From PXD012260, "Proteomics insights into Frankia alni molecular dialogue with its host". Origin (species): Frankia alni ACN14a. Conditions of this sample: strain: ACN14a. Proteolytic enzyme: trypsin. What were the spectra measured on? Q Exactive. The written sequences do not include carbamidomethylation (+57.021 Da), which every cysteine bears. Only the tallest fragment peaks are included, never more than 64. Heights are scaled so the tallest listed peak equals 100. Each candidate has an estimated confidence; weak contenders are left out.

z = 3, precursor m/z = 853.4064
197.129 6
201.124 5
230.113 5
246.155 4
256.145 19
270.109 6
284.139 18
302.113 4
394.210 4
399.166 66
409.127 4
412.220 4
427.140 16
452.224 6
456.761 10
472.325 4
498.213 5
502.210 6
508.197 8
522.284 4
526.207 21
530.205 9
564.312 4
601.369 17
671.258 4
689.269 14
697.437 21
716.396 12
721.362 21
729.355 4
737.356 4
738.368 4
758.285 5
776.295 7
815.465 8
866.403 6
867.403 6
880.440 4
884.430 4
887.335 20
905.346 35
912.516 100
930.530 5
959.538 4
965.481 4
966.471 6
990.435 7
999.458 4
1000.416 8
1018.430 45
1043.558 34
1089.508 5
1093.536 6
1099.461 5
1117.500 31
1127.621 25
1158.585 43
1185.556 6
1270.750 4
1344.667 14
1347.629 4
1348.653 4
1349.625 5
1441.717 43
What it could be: {"ECHVYSEIVPWDMPVDEILAR": 0.99}
Calculated monoisotopic mass: 2557.1981 Da; Share of listed intensity explained: 78%; Bond coverage: 15 of 20; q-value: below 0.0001; From protein: GMP synthase [glutamine-hydrolyzing] (guaA, Q0RRK6); Location: 68-88; Species: Frankia alni; Precursor neutral mass: 2557.197 Da; Order not fixed by the main ion series: E1-H3, S6-E7, A20-R21
Matched peaks:
- 246.16: y2
- 472.33: y4
- 601.37: y5
- 716.40: y6
- 815.47: y7
- 912.52: y8
- 456.76: y8²⁺
- 1043.56: y9
- 522.28: y9²⁺
- 1158.59: y10
- 1344.67: y11
- 1441.72: y12
- 721.36: y12²⁺
- 427.14: b3
- 526.21: b4
- 689.27: b5
- 905.35: b7
- 1018.43: b8
- 1117.50: b9
- 409.13: b3-H2O
- 508.20: b4-H2O
- 671.26: b5-H2O
- 887.34: b7-H2O
- 1000.42: b8-H2O
- 498.21: a4
- 990.44: a8
- 1089.51: a9
- 197.13: internal-VP
- 256.15: internal-PW-CO
- 284.14: internal-PW
- 302.11: internal-WD
- 399.17: internal-PWD
- 530.21: internal-PWDM